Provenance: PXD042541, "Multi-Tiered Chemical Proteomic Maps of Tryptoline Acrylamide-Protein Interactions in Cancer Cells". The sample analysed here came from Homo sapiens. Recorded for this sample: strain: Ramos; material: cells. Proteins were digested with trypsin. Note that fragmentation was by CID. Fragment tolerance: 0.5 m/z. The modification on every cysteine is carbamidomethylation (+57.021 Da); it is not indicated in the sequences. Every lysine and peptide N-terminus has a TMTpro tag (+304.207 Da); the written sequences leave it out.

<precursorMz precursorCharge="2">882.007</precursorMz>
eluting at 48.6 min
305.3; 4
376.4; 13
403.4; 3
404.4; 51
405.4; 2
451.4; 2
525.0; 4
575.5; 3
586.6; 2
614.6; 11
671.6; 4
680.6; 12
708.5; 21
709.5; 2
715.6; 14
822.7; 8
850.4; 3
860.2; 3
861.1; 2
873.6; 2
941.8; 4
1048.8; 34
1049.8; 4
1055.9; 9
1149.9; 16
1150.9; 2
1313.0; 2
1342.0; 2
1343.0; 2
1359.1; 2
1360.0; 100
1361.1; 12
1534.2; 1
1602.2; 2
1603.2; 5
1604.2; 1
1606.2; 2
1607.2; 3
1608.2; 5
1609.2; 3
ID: VPITPENPCK 0.99
Modified residues: only the fixed ones; Elemental formula: C66[13C]14H133N15[15N]4O22S; Monoisotopic mass: 1761.9944 Da; Protein match: ORC ubiquitin ligase 1 (OBI1, Q5W0B1); Position in protein: 57-66; Taxon: Homo sapiens; Stretches of unproven order: P2-I3, P5-E6, P8-C9
Identified fragments: 376.4 a1, 404.4 b1, 405.4 b1+i, 451.4 y1, 525.0 y6^2, 575.5 y7^2, 586.6 a3, 614.6 b3, 671.6 y9-H2O^2, 680.6 y9^2, 708.5 y3, 709.5 y3+i, 715.6 b4, 822.7 y4, 941.8 b6, 1048.8 y6, 1049.8 y6+i, 1055.9 b7, 1149.9 y7, 1150.9 y7+i, 1313.0 b9, 1343.0 y9-NH3, 1360.0 y9, 1361.1 y9+i